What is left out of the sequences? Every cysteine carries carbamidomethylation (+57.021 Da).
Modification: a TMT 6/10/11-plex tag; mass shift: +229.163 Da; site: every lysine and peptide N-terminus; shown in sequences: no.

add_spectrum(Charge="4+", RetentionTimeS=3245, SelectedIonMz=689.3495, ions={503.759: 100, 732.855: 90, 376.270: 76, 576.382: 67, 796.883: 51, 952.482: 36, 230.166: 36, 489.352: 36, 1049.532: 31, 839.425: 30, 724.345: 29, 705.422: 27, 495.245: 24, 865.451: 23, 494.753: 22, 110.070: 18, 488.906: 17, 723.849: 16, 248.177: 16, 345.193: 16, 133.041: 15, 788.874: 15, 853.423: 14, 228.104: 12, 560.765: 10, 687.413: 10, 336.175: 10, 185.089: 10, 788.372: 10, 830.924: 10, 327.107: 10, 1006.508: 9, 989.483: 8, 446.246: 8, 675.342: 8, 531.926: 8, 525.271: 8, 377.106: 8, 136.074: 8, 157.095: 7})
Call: DRRYADLTEDQLPSCESLK
Estimated probability: 0.99
Runners-up: none in contention
PTMs: only the fixed ones | Chemical formula: C111[13C]8H194N30[15N]2O40S | From protein: Phosphoglycerate mutase 1 (Pgam1, Q9DBJ1) | Residues: 139-157 | Measured neutral mass: 2753.369 Da | Stretches of unproven order: R2-A5, L7-E9
Peak annotations:
y1+ 376.27
y2+ 489.35
y3+ 576.38
y4+ 705.42
y5+ 865.45
y6+ 952.48
y7+ 1049.53
y7++ 525.27
b1+ 345.19
b5++ 446.25
b6+ 1006.51
b6++ 503.76
b6+++ 336.18
b9++ 675.34
b10++ 732.86
b10+++ 488.91
b11++ 796.88
b12++ 853.42
y4-H2O+ 687.41
b6-NH3+ 989.48
b6-H2O++ 494.75
b6-NH3++ 495.25
b10-H2O++ 723.85
b10-NH3++ 724.35
b11-NH3++ 788.37
internal-PS-CO 157.10
internal-PS 185.09
internal-SCE 377.11
imm C(cam) 133.04
imm Y 136.07
intact tag 230.17
b11-NH3++ isotope 788.87

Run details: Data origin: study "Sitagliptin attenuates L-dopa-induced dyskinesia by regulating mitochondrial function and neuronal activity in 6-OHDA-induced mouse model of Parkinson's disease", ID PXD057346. Taxon: Mus musculus. Conditions of this sample: run type: fraction series; material: striatum; mixed conditions: vehicle + L-dopa and sitagliptin + L-dopa; fraction: fraction 07. The proteins underwent trypsin digestion. The measurements used Orbitrap Exploris 240 as the mass spectrometer and HCD for fragmentation.